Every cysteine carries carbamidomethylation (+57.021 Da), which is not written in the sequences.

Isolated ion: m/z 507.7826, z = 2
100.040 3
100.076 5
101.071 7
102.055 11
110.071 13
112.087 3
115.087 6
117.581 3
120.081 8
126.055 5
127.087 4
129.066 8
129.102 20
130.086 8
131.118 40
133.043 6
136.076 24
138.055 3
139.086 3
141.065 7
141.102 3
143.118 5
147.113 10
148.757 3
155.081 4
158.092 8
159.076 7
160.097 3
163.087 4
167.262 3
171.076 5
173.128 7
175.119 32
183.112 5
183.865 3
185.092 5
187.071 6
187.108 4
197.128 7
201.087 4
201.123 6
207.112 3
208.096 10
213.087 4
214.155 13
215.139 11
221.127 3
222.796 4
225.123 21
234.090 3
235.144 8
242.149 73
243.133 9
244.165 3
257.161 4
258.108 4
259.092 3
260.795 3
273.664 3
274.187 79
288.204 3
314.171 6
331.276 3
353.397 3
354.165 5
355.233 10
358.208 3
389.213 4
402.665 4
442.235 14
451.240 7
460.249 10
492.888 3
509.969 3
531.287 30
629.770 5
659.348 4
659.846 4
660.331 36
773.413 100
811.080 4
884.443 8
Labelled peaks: imm. Q (101.071) | imm. E (102.055) | imm. R-NH3 (112.087) | y1-NH3+ (158.092) | int. AD-CO (159.076) | y1+ (175.119) | int. AD (187.071) | int. EA (201.087) | a2+ (214.155) | int. LE-CO (215.139) | b2-NH3+ (225.123) | b2+ (242.149) | int. LE (243.133) | y2-NH3+ (257.161) | int. AAD (258.108) | y2+ (274.187) | int. LEA (314.171) | b3+ (355.233) | y3+ (389.213) | y4-H2O+ (442.235) | y8++ (451.240) | y4+ (460.249) | y5+ (531.287) | y6+ (660.331) | y7+ (773.413) | y8-NH3+ (884.443)
Peptide candidates:
  LQLEAADVR - near certain
Modified residues: none
Formula: C43H75N13O15
Calculated mass: 1013.5506 Da
Error: +0.1 ppm
Backbone bonds with an ion: 8 of 8
From protein: V-type proton ATPase subunit H (bma-vha-15, A0A0K0JKD9)
Residues: 25-33
Neutral mass: 1013.551 Da

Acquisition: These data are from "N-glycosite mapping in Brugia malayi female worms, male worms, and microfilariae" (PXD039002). Sampled organism(s): Brugia malayi. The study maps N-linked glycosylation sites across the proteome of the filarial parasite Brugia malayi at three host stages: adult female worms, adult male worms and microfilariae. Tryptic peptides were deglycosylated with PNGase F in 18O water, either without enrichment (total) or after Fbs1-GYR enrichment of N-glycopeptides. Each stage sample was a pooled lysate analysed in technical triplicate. The sample: material: whole worms; time: adult male; treatment: PNGase F deglycosylation in 18O water; extract: total tryptic peptides (no enrichment). Peptides were generated by digestion with trypsin. Data were collected on Q Exactive.